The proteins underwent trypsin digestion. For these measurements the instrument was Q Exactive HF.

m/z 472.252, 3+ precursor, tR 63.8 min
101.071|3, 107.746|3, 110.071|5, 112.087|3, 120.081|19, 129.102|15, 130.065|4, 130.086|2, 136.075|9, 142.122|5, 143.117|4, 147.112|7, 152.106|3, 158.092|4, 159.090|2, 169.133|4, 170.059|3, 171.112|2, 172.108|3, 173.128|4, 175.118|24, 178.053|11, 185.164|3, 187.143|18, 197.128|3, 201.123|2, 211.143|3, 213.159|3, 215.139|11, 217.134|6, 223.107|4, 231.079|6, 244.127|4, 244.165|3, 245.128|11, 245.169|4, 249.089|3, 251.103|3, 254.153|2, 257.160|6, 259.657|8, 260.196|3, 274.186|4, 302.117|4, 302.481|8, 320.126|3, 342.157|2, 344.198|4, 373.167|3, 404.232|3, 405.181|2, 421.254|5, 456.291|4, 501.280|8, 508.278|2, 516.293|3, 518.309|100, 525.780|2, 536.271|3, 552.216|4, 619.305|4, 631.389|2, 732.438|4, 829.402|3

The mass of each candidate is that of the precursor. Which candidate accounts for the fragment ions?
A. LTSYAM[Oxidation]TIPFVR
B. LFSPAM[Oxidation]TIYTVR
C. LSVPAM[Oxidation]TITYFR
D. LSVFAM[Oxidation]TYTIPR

The peptide is LTSYAM[Oxidation]TIPFVR (A).

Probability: 0.99
Explained peaks:
y1	175.118
y2	274.186
y3	421.254
y4	518.309
y4^2+	259.657
y5	631.389
y6	732.438
b2	215.139
b5	536.271
y1-17	158.092
y2-17	257.160
y3-17	404.232
y4-17	501.280
b2-18	197.128
b6-64	619.305
a2	187.143
a5	508.278
internal-IP	211.143
internal-PF-28	217.134
internal-SY-28	223.107
internal-M[Oxidation]T-18	231.079
internal-PF	245.128
internal-M[Oxidation]T	249.089
internal-SY	251.103
internal-AM[Oxidation]T-18	302.117
internal-AM[Oxidation]T	320.126
internal-PFV	344.198
immonium R-17	112.087
immonium F	120.081
immonium Y	136.075